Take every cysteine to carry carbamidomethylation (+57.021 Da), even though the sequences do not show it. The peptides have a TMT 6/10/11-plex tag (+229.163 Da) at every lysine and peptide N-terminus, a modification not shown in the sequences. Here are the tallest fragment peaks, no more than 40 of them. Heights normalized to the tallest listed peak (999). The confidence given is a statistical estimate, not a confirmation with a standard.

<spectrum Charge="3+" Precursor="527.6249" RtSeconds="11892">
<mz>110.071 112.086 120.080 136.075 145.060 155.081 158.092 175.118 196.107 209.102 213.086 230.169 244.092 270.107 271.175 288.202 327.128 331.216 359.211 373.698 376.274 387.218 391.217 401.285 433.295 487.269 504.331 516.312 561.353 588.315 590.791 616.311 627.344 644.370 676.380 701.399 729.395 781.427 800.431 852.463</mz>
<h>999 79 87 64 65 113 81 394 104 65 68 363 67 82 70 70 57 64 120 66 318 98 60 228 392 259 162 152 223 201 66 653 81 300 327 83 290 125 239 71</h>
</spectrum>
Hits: {"EQELAHQDIIR": "confident"}
PTMs: only the fixed ones
Elemental formula: C65[13C]4H114N19[15N]O22
Mass error: +0.5 ppm
Bonds covered: 10 of 10
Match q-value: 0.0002
Source protein: Dynein regulatory complex subunit 4 (DRC4, Q7XJ96)
Precursor neutral mass: 1579.853 Da
Fragment annotation: 110.071 is immonium H, 616.311 is b3, 175.118 is y1, 230.169 is tag ion, 644.370 is y5, 729.395 is b4, 487.269 is b2, 800.431 is b5, 401.285 is y3, 588.315 is a3, 516.312 is y4, 781.427 is y6, 359.211 is b1, 701.399 is a4, 158.092 is y1-NH3, 627.344 is y5-NH3, 112.086 is immonium R-NH3, 852.463 is y7, 271.175 is y2-NH3, 288.202 is y2, 244.092 is int QD, 590.791 is b8^2, 209.102 is int AH, 331.216 is a1, 391.217 is y6^2

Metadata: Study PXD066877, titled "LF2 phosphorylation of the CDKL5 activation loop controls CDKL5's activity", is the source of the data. Derived from Chlamydomonas reinhardtii. Conditions of this sample: method: TMT 6-plex, Q Exactive Plus. Digested with trypsin. Ion dissociation was performed by HCD.